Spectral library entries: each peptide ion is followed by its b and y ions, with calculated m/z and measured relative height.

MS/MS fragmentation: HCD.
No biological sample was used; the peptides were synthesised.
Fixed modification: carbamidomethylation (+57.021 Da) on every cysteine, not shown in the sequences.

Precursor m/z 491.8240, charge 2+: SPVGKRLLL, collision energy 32
699.4875 <100> "y6", 448.3080 <59> "y8^2+", 798.5560 <53> "y7", 185.0921 <32> "b2", 399.7816 <11> "y7^2+"
426.2767 <11> "b8^2+", 642.4661 <9> "y5", 284.1605 <8> "b3", 514.3712 <7> "y4", 350.2474 <3> "y6^2+"
895.6088 <3> "y8", 132.1019 <2> "y1", 245.1860 <2> "y2", 313.1927 <2> "b6^2+", 341.1819 <2> "b4"
369.7347 <2> "b7^2+", 625.3780 <2> "b6", 738.4621 <2> "b7", 851.5461 <1> "b8"

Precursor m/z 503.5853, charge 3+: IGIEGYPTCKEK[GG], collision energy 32
876.4244 <100> "y6", 438.7158 <72> "y6^2+", 171.1128 <46> "b2", 678.3239 <38> "y4", 779.3716 <35> "y5"
520.2475 <26> "y7^2+", 261.1557 <21> "y1", 518.2933 <18> "y3", 633.3243 <15> "b6", 390.1983 <9> "y2"
1096.5092 <9> "y8", 284.1969 <6> "b3", 413.2395 <6> "b4", 470.2609 <6> "b5", 1039.4877 <6> "y7"
669.8215 <5> "y10^2+"

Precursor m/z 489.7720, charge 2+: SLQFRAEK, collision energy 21
389.7140 <100> "y6^2+", 778.4206 <88> "y6", 650.3621 <56> "y5", 832.4312 <55> "b7", 201.1234 <53> "b2"
147.1128 <41> "y1", 446.2560 <20> "y7^2+", 329.1819 <14> "b3", 632.3515 <13> "b5", 347.1925 <8> "y3"
503.2936 <8> "y4", 703.3886 <7> "b6", 276.1554 <5> "y2", 416.7192 <5> "b7^2+", 476.2504 <3> "b4"

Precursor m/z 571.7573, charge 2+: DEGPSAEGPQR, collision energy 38
457.2518 <100> "y4", 744.3635 <78> "y7", 586.2944 <62> "y5", 657.3315 <55> "y6", 898.4377 <49> "y9"
841.4163 <35> "y8", 245.0768 <31> "b2", 421.2118 <24> "y8^2+", 175.1190 <15> "y1", 400.2303 <15> "y3"
302.0983 <8> "b3", 449.7225 <2> "y9^2+", 303.1775 <1> "y2", 399.1510 <1> "b4"

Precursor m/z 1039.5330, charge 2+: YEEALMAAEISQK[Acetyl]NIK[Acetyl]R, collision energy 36
1341.7485 <100> "y11", 293.1132 <91> "b2", 1472.7889 <86> "y12", 957.5476 <82> "y7", 1070.6317 <79> "y8"
1199.6743 <69> "y9", 1270.7114 <69> "y10", 175.1190 <47> "y1", 493.1929 <46> "b4", 422.1558 <35> "b3"
572.3515 <18> "y4", 742.4570 <17> "y5", 345.2245 <16> "y2", 1585.8730 <13> "y13", 458.3085 <12> "y3"
870.5156 <12> "y6"

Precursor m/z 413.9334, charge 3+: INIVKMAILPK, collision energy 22
563.8545 <100> "y10^2+", 506.8330 <52> "y9^2+", 228.1343 <23> "b2", 244.1656 <19> "y2", 450.2910 <18> "y8^2+"
400.7568 <11> "y7^2+", 357.2496 <10> "y3", 672.4113 <10> "y6", 800.5063 <9> "y7", 470.3337 <8> "y4"
541.3708 <8> "y5", 899.5746 <6> "y8", 883.5434 <5> "b8", 341.2183 <4> "b3", 336.7093 <3> "y6^2+"
770.4593 <3> "b7", 147.1128 <2> "y1", 440.2867 <2> "b4", 235.6705 <1> "y4^2+"

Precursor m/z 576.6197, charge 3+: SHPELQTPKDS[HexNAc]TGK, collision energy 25
225.0982 <100> "b2", 752.3805 <75> "y12^2+", 226.1004 <8> "b4^2+", 204.1343 <2> "y2", 564.2776 <2> "b5"
567.2829 <2> "b10^2+", 692.3362 <2> "b6", 793.3839 <2> "b7", 451.1936 <1> "b4", 1133.5586 <1> "b10"

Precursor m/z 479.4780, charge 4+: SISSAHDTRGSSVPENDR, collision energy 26
572.2628 <100> "y16^3+", 315.6457 <41> "y5^2+", 593.7760 <27> "b12^2+", 630.2842 <26> "y5", 643.3102 <15> "b13^2+"
543.2521 <11> "y15^3+", 533.2314 <10> "y4", 404.1888 <8> "y3", 201.1234 <7> "b2", 609.2971 <7> "y11^2+"
490.5624 <6> "y13^3+", 666.8105 <5> "y12^2+", 175.1190 <4> "y1", 514.2415 <4> "y14^3+", 735.3400 <4> "y13^2+"
609.9575 <3> "y17^3+", 770.8586 <3> "y14^2+", 550.2599 <2> "b11^2+"

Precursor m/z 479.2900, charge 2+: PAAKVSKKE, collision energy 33
405.7634 <100> "b8^2+", 169.0972 <97> "b2", 789.4828 <68> "y7", 240.1343 <56> "b3", 276.1554 <54> "y2"
860.5200 <50> "y8", 430.7636 <49> "y8^2+", 590.3508 <40> "y5", 491.2824 <37> "y4", 718.4457 <33> "y6"
368.2292 <32> "b4", 467.2976 <27> "b5", 395.2451 <23> "y7^2+", 148.0604 <22> "y1", 682.4246 <20> "b7"
404.2504 <16> "y3", 554.3297 <14> "b6", 341.7159 <10> "b7^2+", 359.7265 <6> "y6^2+"

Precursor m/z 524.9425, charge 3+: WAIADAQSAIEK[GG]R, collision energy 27
659.3835 <100> "y4", 546.2994 <92> "y3", 817.4526 <72> "y6", 730.4206 <46> "y5", 258.1237 <38> "b2"
417.2568 <31> "y2", 658.3519 <29> "y11^2+", 557.2719 <20> "b5", 601.8098 <20> "y10^2+", 330.1954 <17> "y4^2+"
693.8704 <14> "y12^2+", 628.3090 <13> "b6", 409.2299 <11> "y6^2+", 566.2913 <10> "y9^2+", 756.3675 <10> "b7"
175.1190 <9> "y1", 945.5112 <9> "y7", 365.7140 <8> "y5^2+", 442.2449 <6> "b4", 914.4366 <6> "b9"
473.2592 <4> "y7^2+", 508.7778 <4> "y8^2+", 273.6534 <3> "y3^2+", 843.3995 <3> "b8", 1016.5483 <3> "y8"
1131.5753 <3> "y9"

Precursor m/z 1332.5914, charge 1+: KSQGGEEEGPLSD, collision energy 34
845.3635 <100> "b8", 716.3210 <66> "b7", 902.3850 <56> "b9", 587.2784 <49> "b6", 431.2137 <36> "y4"
1112.5219 <35> "b11", 488.2351 <33> "y5", 1199.5538 <27> "b12", 344.1928 <11> "b3", 617.2777 <11> "y6"
458.2358 <9> "b5", 989.4058 <9> "y10", 999.4378 <8> "b10", 746.3203 <7> "y7", 401.2143 <6> "b4"
1204.4965 <6> "y12", 216.1343 <5> "b2", 1117.4644 <4> "y11", 932.3843 <3> "y9", 221.0768 <2> "y2"
334.1609 <2> "y3"

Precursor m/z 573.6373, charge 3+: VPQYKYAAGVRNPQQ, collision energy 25
786.9177 <100> "b14^2+", 147.0764 <81> "y1", 810.4181 <38> "y14^2+", 674.3621 <31> "b12^2+", 722.8884 <31> "b13^2+"
761.8917 <19> "y13^2+", 197.1284 <12> "b2", 372.1878 <12> "y3", 617.3406 <12> "b11^2+", 798.4217 <12> "y7"
425.7265 <6> "b7^2+", 461.2451 <6> "b8^2+", 642.3318 <6> "y5", 869.4588 <6> "y8"

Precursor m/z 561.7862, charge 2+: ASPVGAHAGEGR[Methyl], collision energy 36
482.7516 <100> "y10^2+", 768.3748 <75> "y8", 503.2572 <43> "y5", 640.3162 <43> "y6", 320.6617 <29> "y6^2+"
384.6910 <28> "y8^2+", 483.2562 <26> "b6", 867.4431 <24> "y9", 432.2201 <23> "y4", 246.1561 <19> "y2"
434.2252 <18> "y9^2+", 711.3533 <16> "y7", 526.2676 <15> "y11^2+", 964.4959 <15> "y10", 159.0764 <4> "b2"
256.1292 <4> "b3", 189.1346 <3> "y1", 356.1803 <3> "y7^2+", 375.1987 <3> "y3", 412.2191 <3> "b5"

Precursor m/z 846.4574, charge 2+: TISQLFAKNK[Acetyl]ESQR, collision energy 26
739.3915 <100> "y12^2+", 1149.6011 <58> "y9", 1002.5327 <50> "y8", 931.4955 <36> "y7", 803.4006 <30> "y6"
1262.6852 <22> "y10", 215.1390 <19> "b2", 390.2096 <16> "y3", 695.8755 <16> "y11^2+", 430.2296 <12> "b4"
1477.7758 <11> "y12", 543.3137 <10> "b5", 631.8462 <10> "y10^2+", 175.1190 <5> "y1", 575.3042 <5> "y9^2+"
689.3577 <5> "y5", 1302.7052 <5> "b11", 519.2521 <4> "y4"